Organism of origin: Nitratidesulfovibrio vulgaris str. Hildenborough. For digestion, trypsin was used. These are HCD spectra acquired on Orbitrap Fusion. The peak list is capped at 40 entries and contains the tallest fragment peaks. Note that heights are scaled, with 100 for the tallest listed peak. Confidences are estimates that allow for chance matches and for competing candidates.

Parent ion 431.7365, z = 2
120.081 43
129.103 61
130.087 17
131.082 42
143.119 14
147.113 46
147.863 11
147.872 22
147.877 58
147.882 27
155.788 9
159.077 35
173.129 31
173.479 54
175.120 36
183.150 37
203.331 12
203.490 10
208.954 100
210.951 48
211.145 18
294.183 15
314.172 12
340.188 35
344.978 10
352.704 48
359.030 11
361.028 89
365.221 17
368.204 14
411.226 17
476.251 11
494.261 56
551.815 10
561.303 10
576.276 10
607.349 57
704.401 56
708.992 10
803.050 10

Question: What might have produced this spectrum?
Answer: ASPLEAFK (0.99)

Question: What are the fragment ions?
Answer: [(129.103, "y1-H2O"), (607.349, "y5"), (704.401, "y6"), (494.261, "y4"), (352.704, "y6++"), (147.113, "y1"), (120.081, "imm F"), (131.082, "a2"), (159.077, "b2"), (340.188, "int(PLE)"), (130.087, "y1-NH3"), (411.226, "int(PLEA)"), (365.221, "y3"), (294.183, "y2"), (314.172, "int(LEA)"), (476.251, "y4-H2O")]

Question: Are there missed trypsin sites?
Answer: None were missed.

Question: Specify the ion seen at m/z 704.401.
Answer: For m/z 704.401, the assignment is y6: the last 6 residues (PLEAFK), charge 1+.

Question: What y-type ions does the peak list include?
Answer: y1, y2, y3, y4, y5 and y6.

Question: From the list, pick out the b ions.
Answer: b2.